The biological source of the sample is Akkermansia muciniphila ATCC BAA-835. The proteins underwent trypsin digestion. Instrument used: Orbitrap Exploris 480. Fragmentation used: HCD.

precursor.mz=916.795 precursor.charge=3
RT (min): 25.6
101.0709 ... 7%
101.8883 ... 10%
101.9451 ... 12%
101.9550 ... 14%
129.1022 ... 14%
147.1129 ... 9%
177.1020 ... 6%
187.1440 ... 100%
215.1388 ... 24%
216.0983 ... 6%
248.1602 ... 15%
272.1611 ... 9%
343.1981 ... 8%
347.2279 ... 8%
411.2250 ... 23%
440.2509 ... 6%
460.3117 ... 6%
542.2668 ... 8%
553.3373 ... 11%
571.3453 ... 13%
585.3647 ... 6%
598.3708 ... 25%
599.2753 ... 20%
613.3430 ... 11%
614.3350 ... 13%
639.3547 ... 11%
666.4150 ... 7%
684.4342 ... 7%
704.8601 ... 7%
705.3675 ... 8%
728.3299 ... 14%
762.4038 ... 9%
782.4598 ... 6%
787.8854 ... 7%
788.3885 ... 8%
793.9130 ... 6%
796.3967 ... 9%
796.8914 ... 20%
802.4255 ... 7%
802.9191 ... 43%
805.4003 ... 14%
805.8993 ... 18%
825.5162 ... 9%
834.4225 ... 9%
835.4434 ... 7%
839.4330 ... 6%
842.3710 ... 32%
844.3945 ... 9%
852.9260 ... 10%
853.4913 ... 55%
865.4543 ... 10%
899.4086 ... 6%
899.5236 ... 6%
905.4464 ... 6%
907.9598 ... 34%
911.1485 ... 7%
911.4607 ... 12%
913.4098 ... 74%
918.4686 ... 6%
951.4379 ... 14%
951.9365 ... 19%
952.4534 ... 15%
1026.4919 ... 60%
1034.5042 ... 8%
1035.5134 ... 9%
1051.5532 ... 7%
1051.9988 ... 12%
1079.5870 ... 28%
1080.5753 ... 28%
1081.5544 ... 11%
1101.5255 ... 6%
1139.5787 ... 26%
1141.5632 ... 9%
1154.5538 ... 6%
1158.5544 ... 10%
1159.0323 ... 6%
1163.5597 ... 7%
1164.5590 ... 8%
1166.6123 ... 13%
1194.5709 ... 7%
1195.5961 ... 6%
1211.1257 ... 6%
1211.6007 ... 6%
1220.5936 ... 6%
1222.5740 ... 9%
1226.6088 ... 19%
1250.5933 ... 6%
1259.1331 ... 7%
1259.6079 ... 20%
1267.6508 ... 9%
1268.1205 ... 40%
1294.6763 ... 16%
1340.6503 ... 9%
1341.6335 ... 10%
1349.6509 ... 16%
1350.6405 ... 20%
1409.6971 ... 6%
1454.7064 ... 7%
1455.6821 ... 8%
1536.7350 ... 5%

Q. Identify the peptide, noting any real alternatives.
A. TIGAVRPSAPESQNNSLLANEGMYTK (confident, 99%)

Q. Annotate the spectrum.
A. imm. Q (101.0709) | y1-H2O (129.1022) | y1 (147.1129) | a2 (187.1440) | b2 (215.1388) | internal SQ (216.0983) | y2 (248.1602) | b3 (272.1611) | b4 (343.1981) | y3 (411.2250) | y4 (542.2668) | b6 (598.3708) | b14++ (704.8601) | b14++ isotope (705.3675) | y6 (728.3299) | b8 (782.4598) | b16-H2O++ (796.3967) | b16-NH3++ (796.8914) | b16++ (805.4003) | b16++ isotope (805.8993) | y7 (842.3710) | b9 (853.4913) | y8 (913.4098) | y9 (1026.4919) | b11 (1079.5870) | y10 (1139.5787) | b12 (1166.6123) | y11 (1226.6088) | b13 (1294.6763) | y12 (1340.6503) | y13 (1454.7064)

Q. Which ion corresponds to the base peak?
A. Peak m/z 187.1440 -> a2: the first 2 residues (TI), charge 1+, minus CO.